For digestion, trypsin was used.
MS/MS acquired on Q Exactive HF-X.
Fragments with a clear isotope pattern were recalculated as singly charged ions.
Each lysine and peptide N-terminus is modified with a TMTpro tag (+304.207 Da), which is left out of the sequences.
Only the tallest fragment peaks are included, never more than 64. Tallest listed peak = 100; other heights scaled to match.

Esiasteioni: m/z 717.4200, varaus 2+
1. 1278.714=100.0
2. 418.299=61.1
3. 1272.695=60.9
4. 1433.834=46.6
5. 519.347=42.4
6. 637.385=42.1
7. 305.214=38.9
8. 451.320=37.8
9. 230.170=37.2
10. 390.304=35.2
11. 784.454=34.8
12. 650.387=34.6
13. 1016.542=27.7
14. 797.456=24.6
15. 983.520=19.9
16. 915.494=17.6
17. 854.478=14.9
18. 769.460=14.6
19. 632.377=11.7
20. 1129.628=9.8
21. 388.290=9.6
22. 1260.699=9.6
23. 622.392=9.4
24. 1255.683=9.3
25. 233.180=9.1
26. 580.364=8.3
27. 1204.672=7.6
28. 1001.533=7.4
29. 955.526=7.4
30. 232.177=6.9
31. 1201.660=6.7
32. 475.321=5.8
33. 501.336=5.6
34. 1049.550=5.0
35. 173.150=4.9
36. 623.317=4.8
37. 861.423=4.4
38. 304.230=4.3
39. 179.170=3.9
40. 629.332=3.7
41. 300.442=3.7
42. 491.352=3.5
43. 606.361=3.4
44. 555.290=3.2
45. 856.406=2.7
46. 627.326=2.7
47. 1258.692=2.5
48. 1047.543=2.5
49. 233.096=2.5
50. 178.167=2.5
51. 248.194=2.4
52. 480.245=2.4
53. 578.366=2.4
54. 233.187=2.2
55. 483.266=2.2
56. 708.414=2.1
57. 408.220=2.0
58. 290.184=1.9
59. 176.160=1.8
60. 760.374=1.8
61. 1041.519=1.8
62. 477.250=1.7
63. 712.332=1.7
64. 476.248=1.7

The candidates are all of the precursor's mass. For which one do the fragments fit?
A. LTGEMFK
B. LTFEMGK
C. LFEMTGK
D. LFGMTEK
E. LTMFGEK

Option E. Totals of matched b and y ions: 6 for A, 6 for B, 4 for C, 7 for D and 12 for E.

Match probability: 99%
Labelled peaks: 233.10 int TM, 305.21 tag ion, 390.30 a1, 418.30 b1, 451.32 y1, 491.35 a2, 501.34 b2-H2O, 519.35 b2, 580.36 y2, 622.39 a3, 632.38 b3-H2O, 637.39 y3, 650.39 b3, 708.41 precursor-H2O²⁺, 769.46 a4, 784.45 y4, 797.46 b4, 854.48 b5, 915.49 y5, 955.53 a6, 983.52 b6, 1016.54 y6, 1433.83 precursor